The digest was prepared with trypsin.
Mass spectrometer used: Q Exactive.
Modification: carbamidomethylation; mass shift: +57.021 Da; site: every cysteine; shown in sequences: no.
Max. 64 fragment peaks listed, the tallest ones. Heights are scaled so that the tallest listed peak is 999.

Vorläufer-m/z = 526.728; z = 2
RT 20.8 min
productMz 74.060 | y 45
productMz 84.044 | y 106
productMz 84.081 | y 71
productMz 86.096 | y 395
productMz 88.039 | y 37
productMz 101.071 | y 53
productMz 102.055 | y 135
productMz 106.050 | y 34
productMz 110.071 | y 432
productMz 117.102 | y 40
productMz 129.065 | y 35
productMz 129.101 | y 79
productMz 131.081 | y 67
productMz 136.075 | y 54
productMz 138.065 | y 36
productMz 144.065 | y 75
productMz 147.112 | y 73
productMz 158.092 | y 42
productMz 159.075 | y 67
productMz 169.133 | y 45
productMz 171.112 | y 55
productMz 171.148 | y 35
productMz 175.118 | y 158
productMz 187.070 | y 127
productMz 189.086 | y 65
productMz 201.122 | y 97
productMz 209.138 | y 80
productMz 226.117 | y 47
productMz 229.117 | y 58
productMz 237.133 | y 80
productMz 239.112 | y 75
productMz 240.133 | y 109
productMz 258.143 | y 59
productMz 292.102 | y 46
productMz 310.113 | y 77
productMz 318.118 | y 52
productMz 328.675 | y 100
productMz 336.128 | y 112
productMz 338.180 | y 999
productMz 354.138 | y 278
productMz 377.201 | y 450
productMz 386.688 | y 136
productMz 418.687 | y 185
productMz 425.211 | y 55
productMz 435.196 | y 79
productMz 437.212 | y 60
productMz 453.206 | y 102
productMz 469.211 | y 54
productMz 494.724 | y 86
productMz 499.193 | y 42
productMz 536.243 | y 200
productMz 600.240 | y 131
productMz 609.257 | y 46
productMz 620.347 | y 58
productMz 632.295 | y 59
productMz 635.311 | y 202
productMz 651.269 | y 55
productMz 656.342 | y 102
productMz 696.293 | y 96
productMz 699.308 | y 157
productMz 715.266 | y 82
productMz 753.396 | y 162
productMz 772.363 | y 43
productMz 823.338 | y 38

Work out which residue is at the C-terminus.
It is arginine (R).

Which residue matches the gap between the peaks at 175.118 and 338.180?
Taking the difference yields 163.062, in agreement with tyrosine (Y), residue mass 163.063.

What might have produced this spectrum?
DTHVM[Oxidation]DYR
Assignment confidence: 0.99

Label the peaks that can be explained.
74.06 immonium T; 88.04 a1; 110.07 immonium H; 136.08 immonium Y; 158.09 y1-NH3; 175.12 y1; 189.09 a2; 209.14 internal HV-CO; 237.13 internal HV; 239.11 internal TH; 336.13 b3-H2O; 338.18 y2; 354.14 b3; 386.69 y6-CH4SO 2+; 418.69 y6 2+; 425.21 a4; 435.20 b4-H2O; 437.21 y7-CH4SO 2+; 453.21 b4; 469.21 y7 2+; 494.72 parent-CH4SO 2+; 499.19 internal HVM[Oxidation]D; 536.24 y4-CH4SO; 600.24 b5; 635.31 y5-CH4SO; 651.27 b6-CH4SO; 699.31 y5; 715.27 b6; 772.36 y6-CH4SO

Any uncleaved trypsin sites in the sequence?
No, none.

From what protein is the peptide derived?
Proteasome activator subunit 2 (PSME2, A0A671YD76), residues 142 to 149.